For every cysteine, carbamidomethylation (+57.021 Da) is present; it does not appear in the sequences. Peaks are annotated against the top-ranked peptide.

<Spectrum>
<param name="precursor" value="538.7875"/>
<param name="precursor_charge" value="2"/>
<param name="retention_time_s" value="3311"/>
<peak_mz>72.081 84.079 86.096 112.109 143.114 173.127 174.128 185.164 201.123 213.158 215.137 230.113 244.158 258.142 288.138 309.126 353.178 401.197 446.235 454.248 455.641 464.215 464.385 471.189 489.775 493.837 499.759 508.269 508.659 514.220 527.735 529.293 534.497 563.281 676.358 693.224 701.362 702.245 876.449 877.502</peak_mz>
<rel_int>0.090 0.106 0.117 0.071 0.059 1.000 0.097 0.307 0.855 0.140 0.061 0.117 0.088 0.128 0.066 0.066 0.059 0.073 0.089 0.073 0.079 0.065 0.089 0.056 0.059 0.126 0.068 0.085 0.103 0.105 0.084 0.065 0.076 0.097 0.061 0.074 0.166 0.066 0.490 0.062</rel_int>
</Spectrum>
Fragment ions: 563.281 (y5) | 676.358 (y6 +L) | 876.449 (y8 +AE) | 201.123 (b2 +TV) | 401.197 (b4 +AE) | 173.127 (a2) | 72.081 (immonium V) | 84.079 (immonium K-NH3) | 86.096 (immonium L/I)
Suggested sequence: TVAELMDIGK
Estimated confidence: 0.90
Formula: C46H81N11O16S | Bonds covered: 3 of 9 | Source protein: urease (L484_006750, W9RK76) | Precursor neutral mass: 1075.560 Da | Order not fixed by the main ion series: T1-V2, A3-E4, M6-K10

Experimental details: Organism: Morus alba. The sample: material: suspension culture cells; extract: total protein, phenol extraction, tryptic digest; time: 72 h. Peptides were produced with trypsin as the protease. Mass spectrometer: 6550 iFunnel Q-TOF LC/MS. Fragmentation method: CID.